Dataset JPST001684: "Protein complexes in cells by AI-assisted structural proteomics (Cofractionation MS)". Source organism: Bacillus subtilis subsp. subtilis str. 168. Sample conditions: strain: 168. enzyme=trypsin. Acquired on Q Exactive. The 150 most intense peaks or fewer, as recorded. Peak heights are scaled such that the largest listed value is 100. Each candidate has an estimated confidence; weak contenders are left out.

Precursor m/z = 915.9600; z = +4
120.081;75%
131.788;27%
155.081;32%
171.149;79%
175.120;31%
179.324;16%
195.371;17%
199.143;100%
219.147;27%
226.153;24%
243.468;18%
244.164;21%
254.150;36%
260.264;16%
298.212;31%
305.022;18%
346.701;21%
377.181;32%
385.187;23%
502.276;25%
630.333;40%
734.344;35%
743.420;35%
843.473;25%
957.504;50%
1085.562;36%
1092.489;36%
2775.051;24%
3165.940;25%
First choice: SM(ox)GITDLPGGFVLTGGQAAMPGVMSLAQDVLQNNVR
Probability: 60%
Next best: another sequence or form (prob. 40%)
Annotated peaks: 175.120 = y1+ | 502.276 = y4+ | 630.333 = y5+ | 743.420 = y6+ | 957.504 = y8+ | 1085.562 = y9+ | 734.344 = b7+ | 1092.489 = b11+ | 254.150 = int PGV | 120.081 = immonium F